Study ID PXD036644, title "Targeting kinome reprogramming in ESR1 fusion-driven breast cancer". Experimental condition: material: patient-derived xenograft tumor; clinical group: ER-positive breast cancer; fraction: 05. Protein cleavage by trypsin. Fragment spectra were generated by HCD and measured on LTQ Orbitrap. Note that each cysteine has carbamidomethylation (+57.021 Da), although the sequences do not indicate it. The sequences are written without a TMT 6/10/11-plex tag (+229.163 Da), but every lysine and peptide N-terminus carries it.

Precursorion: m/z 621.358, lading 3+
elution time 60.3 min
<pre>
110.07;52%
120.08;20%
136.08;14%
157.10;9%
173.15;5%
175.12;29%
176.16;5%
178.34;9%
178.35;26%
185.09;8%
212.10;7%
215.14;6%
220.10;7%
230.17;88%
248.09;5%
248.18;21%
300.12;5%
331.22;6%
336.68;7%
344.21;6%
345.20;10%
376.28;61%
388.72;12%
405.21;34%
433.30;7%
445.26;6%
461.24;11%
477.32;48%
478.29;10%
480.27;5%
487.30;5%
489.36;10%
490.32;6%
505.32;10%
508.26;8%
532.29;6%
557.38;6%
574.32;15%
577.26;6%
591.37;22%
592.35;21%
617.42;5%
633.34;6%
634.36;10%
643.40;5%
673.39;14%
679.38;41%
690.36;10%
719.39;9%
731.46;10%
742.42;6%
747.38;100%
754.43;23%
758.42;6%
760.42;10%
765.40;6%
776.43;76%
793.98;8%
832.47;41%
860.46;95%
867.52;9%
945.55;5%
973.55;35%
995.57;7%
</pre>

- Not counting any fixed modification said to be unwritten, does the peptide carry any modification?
  Modifications to report: none.

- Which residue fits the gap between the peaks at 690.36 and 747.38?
  The gap is 57.02, which matches glycine (G), residue mass 57.02.

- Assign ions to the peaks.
  * 376.28 = y1+ +K
* 477.32 = y2+ +T
* 592.35 = y3+ +D
* 679.38 = y4+ +S
* 776.43 = y5+ +P
* 388.72 = y5++
* 344.21 = b1+ +N
* 445.26 = b2+ +T
* 532.29 = b3+ +S
* 633.34 = b4+ +T
* 690.36 = b5+ +G
* 747.38 = b6+ +G
* 860.46 = b7+ +L
* 973.55 = b8+ +L
* 758.42 = y5-H2O+
* 719.39 = a6+
* 832.47 = a7+
* 945.55 = a8+
* 157.10 = internal PS-CO
* 185.09 = internal PS
* 300.12 = internal PSD
* 230.17 = whole tag

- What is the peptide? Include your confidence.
  * NTSTGGLLLPSDTK, probability 99%

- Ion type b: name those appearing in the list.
  b1, b2, b3, b4, b5, b6, b7 and b8.

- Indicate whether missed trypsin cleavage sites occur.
  None present.

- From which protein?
  X-ray repair cross-complementing protein 6 (XRCC6, P12956, Homo sapiens), residues 304 to 317.